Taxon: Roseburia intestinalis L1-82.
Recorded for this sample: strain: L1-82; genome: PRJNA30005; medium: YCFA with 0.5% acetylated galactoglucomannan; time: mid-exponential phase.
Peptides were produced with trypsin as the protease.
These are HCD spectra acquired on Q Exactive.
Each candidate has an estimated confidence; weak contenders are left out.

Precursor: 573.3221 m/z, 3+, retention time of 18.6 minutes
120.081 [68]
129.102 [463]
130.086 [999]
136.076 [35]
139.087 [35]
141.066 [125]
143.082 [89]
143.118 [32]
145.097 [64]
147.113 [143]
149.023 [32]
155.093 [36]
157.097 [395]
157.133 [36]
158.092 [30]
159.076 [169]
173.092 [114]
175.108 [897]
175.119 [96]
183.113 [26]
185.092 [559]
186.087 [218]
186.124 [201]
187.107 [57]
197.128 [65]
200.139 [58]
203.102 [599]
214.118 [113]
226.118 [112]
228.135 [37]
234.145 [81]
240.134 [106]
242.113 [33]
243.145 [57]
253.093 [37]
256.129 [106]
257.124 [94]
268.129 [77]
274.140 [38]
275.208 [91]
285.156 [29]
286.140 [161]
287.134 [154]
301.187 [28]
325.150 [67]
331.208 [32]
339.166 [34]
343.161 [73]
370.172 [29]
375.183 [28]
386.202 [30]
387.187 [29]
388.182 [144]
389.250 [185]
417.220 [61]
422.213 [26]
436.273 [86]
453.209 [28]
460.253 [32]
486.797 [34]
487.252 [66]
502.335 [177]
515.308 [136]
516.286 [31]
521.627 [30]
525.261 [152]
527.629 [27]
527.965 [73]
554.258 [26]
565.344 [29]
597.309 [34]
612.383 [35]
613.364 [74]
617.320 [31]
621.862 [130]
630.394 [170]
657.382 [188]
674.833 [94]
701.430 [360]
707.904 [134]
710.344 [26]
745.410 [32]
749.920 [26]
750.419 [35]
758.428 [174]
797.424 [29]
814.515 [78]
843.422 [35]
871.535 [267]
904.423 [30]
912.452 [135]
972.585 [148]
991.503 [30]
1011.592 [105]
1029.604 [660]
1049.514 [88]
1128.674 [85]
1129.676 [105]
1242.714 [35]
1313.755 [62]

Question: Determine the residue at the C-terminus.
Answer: K, lysine.

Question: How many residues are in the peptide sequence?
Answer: Residues: 17.

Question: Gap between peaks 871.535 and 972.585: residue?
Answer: The match is threonine (T): gap 101.050, residue mass 101.048.

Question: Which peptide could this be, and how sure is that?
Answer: TTTTANVGTGLAQLNKK (confident)

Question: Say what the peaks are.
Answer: 129.102 y_1-H2O, 130.086 y_1-NH3, 141.066 internal-GT-H2O, 145.097 internal-TA-CO, 147.113 y_1, 157.097 internal-VG, 158.092 internal-AN-CO, 159.076 internal-GT, 173.092 internal-TA, 175.108 a_2, 185.092 b_2-H2O, 186.087 internal-AN, 186.124 internal-NV-CO, 200.139 internal-LN-CO, 203.102 b_2, 214.118 internal-NV, 228.135 internal-LN, 243.145 internal-NK, 256.129 internal-TTA-H2O, 274.140 internal-TTA, 275.208 y_2, 285.156 internal-ANV, 286.140 b_3-H2O, 287.134 internal-TAN, 386.202 internal-TANV, 387.187 b_4-H2O, 388.182 internal-TTAN, 389.250 y_3, 436.273 y_8++, 486.797 y_9++, 502.335 y_4, 515.308 y_10++, 613.364 y_5-NH3, 621.862 y_12++, 630.394 y_5, 657.382 y_13++, 701.430 y_6, 707.904 y_14++, 749.920 y_15-NH3++, 750.419 y_15-NH3++ iso1, 758.428 y_15++, 814.515 y_7, 871.535 y_8, 972.585 y_9, 1011.592 y_10-H2O, 1029.604 y_10, 1128.674 y_11, 1129.676 y_11 iso1, 1242.714 y_12, 1313.755 y_13

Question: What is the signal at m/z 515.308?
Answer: At m/z 515.308 the ion is y_10++, which denotes the last 10 residues (GTGLAQLNKK), charge 2+.

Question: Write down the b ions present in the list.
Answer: b2.

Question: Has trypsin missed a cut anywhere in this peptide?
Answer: Cleavage did not occur after K16; the total is 1.